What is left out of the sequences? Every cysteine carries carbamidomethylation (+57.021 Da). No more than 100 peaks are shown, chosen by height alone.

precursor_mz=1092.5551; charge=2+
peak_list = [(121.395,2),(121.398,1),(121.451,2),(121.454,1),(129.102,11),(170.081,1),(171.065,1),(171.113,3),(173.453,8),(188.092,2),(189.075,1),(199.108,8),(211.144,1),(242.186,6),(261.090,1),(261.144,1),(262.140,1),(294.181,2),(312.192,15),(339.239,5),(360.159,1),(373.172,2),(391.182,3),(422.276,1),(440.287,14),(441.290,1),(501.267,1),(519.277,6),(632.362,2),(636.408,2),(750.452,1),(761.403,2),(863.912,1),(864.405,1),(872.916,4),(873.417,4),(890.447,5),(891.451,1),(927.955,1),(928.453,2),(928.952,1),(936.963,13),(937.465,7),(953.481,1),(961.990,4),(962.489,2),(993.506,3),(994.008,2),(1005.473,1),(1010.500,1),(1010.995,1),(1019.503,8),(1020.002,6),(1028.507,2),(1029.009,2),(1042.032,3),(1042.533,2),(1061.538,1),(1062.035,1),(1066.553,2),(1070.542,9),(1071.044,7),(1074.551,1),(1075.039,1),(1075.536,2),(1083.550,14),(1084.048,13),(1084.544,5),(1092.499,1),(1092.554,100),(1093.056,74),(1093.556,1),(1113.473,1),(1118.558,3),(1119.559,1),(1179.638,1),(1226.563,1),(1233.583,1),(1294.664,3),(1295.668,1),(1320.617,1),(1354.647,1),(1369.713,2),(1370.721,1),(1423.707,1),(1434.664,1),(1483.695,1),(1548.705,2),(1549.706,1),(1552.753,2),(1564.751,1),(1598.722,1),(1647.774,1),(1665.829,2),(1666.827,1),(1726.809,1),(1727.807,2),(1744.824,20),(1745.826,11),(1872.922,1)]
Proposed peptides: {"TPIKPVNNSDIDEEIKEDK": "99%"}
Share of listed intensity explained: 88% | Cleavages seen: 18 of 18 | Protein: Chaperone protein HtpG (htpG, A0AA86AMI3) | Protein positions: 476-494 | Taxon: Sulfurospirillum multivorans | Measured neutral mass: 2183.096 Da | Order not fixed by the main ion series: none
What each peak is: 129.102 (y1-H2O+) | 171.113 (a2+) | 199.108 (b2+) | 211.144 (internal PI) | 242.186 (internal IK) | 262.140 (y2+) | 294.181 (b3-H2O+) | 312.192 (b3+) | 339.239 (internal PIK) | 373.172 (y3-H2O+) | 391.182 (y3+) | 422.276 (b4-H2O+) | 440.287 (b4+) | 441.290 (b4+ isotope) | 501.267 (y4-H2O+) | 519.277 (y4+) | 632.362 (y5+) | 636.408 (b6+) | 750.452 (b7+) | 761.403 (y6+) | 863.912 (y15-H2O++) | 872.916 (y15++) | 873.417 (y15++ isotope) | 890.447 (y7+) | 891.451 (y7+ isotope) | 927.955 (y16-H2O++) | 928.453 (y16-NH3++) | 928.952 (y16-NH3++ isotope) | 936.963 (y16++) | 937.465 (y16++ isotope) | 953.481 (b17-NH3++) | 961.990 (b17++) | 962.489 (b17++ isotope) | 993.506 (y17++) | 994.008 (y17++ isotope) | 1005.473 (y8+) | 1010.500 (b18-H2O++) | 1010.995 (b18-H2O++ isotope) | 1019.503 (b18++) | 1020.002 (b18++ isotope) | 1042.032 (y18++) | 1042.533 (y18++ isotope) | 1066.553 (b10+) | 1083.550 (p-H2O++) | 1084.048 (p-H2O++ isotope) | 1084.544 (p-H2O++ 2nd isotope) | 1092.554 (p++) | 1093.056 (p++ isotope) | 1093.556 (p++ 2nd isotope) | 1118.558 (y9+) | 1119.559 (y9+ isotope) | 1179.638 (b11+) | 1233.583 (y10+) | 1294.664 (b12+) | 1295.668 (b12+ isotope) | 1320.617 (y11+) | 1423.707 (b13+) | 1434.664 (y12+) | 1548.705 (y13+) | 1549.706 (y13+ isotope) | 1552.753 (b14+) | 1647.774 (y14+) | 1665.829 (b15+) | 1666.827 (b15+ isotope) | 1726.809 (y15-H2O+) | 1727.807 (y15-H2O+ isotope) | 1744.824 (y15+) | 1745.826 (y15+ isotope) | 1872.922 (y16+)

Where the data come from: The study's record names Sulfurospirillum multivorans and Sulfurospirillum cavolei NBRC 109482. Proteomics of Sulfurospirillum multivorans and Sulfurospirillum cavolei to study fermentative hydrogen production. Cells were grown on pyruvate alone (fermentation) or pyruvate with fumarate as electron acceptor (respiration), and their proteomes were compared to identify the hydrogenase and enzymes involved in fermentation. Recorded for this sample: material: cells; extract: crude extract, short SDS gel cleanup. Digest: trypsin. Mass spectrometer Orbitrap Fusion, fragmentation HCD.